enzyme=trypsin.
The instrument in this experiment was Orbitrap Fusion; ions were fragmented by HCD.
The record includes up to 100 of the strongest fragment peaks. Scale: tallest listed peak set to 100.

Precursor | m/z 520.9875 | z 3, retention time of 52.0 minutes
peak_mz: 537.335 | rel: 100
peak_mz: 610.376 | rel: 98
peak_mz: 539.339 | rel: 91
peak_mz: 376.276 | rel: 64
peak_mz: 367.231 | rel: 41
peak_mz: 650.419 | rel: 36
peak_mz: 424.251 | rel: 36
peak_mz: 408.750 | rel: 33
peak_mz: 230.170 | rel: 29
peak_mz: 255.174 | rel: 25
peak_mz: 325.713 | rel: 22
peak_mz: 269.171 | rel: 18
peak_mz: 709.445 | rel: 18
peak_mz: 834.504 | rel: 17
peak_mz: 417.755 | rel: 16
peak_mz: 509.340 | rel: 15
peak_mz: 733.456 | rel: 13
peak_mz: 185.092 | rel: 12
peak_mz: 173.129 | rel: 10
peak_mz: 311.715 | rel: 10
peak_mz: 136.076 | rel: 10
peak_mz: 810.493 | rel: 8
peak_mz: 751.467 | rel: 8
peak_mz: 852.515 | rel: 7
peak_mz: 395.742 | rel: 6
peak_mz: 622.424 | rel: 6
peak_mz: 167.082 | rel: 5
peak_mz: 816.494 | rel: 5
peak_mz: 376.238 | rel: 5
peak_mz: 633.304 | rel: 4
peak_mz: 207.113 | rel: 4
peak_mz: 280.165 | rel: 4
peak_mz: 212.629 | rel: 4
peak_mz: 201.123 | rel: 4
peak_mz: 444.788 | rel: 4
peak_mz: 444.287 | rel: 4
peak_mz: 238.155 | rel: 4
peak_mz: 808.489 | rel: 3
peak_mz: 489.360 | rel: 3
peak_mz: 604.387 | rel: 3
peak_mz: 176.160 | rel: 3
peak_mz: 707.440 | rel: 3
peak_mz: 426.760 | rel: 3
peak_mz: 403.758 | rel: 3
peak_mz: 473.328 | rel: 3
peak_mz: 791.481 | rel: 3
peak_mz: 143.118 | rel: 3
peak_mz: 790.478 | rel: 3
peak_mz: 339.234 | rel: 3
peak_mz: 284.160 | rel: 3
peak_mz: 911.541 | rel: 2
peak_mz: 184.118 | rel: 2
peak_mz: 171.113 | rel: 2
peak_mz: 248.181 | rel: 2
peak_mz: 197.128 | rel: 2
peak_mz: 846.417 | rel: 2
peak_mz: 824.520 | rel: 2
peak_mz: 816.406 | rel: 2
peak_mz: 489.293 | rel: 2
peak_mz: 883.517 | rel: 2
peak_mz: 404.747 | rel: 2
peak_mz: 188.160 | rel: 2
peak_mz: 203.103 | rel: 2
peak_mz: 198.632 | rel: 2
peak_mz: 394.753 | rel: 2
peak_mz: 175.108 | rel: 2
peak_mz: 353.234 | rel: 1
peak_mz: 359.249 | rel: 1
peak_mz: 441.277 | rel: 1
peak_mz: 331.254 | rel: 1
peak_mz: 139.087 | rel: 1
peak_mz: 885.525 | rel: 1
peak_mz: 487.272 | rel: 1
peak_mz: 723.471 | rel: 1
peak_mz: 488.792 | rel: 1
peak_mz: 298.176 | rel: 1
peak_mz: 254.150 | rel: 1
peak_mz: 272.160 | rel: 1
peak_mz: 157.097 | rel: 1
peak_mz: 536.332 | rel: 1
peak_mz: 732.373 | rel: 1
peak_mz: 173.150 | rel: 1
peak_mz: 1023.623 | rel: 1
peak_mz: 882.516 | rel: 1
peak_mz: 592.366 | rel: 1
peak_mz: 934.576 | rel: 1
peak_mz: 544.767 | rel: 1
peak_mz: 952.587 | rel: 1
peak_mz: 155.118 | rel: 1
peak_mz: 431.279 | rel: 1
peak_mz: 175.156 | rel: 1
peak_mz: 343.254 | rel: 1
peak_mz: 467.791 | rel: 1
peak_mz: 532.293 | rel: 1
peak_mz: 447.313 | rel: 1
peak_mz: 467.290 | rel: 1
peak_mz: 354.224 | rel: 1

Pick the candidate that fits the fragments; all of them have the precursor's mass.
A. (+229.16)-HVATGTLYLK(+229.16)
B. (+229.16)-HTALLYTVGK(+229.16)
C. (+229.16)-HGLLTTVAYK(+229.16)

Result: C, (+229.16)-HGLLTTVAYK(+229.16). Matches (b and y ions) = 6 for A, 3 for B and 18 for C.

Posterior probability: 99%
Peak annotations:
b3: 537.335
y3: 610.376
y2: 539.339
y1: 376.276
b1: 367.231
b4: 650.419
b2: 424.251
whole tag: 230.170
b4++: 325.713
b3++: 269.171
y4: 709.445
b6-H2O: 834.504
b6-H2O++: 417.755
a3: 509.340
b5-H2O: 733.456
internal-TT-H2O: 185.092
internal-TV-CO: 173.129
immonium Y: 136.076
y5: 810.493
b5: 751.467
b6: 852.515
a4: 622.424
b5++: 376.238
b2++: 212.629
internal-TV: 201.123
b6++: 426.760
internal-GL-CO: 143.118
a1: 339.234
y6: 911.541
b1++: 184.118
internal-GL: 171.113
a6: 824.520
internal-TT: 203.103
internal-TT-CO: 175.108
y1-NH3: 359.249
a5: 723.471
internal-TVA-H2O: 254.150
internal-TVA: 272.160
y3-H2O: 592.366
b7-H2O++ isotope: 467.791
b7-H2O++: 467.290